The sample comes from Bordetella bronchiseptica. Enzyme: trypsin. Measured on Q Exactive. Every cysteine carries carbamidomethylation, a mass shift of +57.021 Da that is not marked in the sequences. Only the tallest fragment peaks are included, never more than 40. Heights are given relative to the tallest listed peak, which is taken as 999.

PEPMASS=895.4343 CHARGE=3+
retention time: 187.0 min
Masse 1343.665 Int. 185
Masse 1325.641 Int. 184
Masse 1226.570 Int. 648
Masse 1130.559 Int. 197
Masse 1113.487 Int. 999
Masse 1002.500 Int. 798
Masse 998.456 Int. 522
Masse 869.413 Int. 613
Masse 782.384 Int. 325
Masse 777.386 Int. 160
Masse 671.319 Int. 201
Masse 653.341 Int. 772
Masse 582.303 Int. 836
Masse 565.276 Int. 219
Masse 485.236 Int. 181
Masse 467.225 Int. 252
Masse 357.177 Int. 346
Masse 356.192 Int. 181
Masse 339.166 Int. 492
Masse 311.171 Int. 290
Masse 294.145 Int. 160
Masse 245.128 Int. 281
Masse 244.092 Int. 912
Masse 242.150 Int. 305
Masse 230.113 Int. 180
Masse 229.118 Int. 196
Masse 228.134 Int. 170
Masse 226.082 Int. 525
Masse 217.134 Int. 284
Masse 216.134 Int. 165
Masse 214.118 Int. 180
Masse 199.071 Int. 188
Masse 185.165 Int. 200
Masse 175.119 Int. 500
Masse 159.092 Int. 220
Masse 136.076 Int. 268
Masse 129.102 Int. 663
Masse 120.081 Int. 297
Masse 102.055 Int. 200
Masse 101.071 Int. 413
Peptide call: ENLQWSKPFTQVLDESEAPFYR [high, 99%]
Modified residues: none | Chemical formula: C123H178N30O38 | Monoisotopic mass: 2683.2918 Da | Precursor error: -4.0 ppm | Share of listed intensity explained: 81%
Labelled peaks: y1 at 175.12, y4 at 582.30, y5 at 653.34, y6 at 782.38, y7 at 869.41, y8 at 998.46, y9 at 1113.49, y10 at 1226.57, y11 at 1325.64, b2 at 244.09, b3 at 357.18, b4 at 485.24, b5 at 671.32, b9 at 1130.56, y4-NH3 at 565.28, b2-H2O at 226.08, b3-H2O at 339.17, b4-H2O at 467.23, a1 at 102.06, int SK at 216.13, int PF-CO at 217.13, int NL at 228.13, int LD at 229.12, int TQ at 230.11, int LQ at 242.15, int PF at 245.13, int NLQ at 356.19, immonium Q at 101.07, immonium F at 120.08, immonium Y at 136.08, immonium W at 159.09